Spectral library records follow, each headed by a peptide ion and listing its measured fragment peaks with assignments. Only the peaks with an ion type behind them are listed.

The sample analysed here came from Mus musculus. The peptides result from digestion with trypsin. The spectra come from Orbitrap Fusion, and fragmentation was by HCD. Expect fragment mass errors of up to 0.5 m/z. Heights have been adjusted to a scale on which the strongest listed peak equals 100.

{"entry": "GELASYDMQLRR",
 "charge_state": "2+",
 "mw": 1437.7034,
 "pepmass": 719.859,
 "moz": [626.88,331.10,711.09,175.06,703.46,300.10,187.11,1122.53,371.06,158.99,964.49,272.14,818.35,535.03,1123.50,570.34,1264.61,1265.81],
 "intensity": [100,83,67,58,58,54,38,29,27,23,21,21,20,18,17,16,15,11],
 "label": ["y10(2+)","y2","precursor-H2O(2+)","y1","y5","b3","b2","y9-NH3","b4","a2","y7-NH3","a3","y6","y8(2+)","y9-NH3 13C","y9(2+)","b11","b11 13C"]}
Confidence: high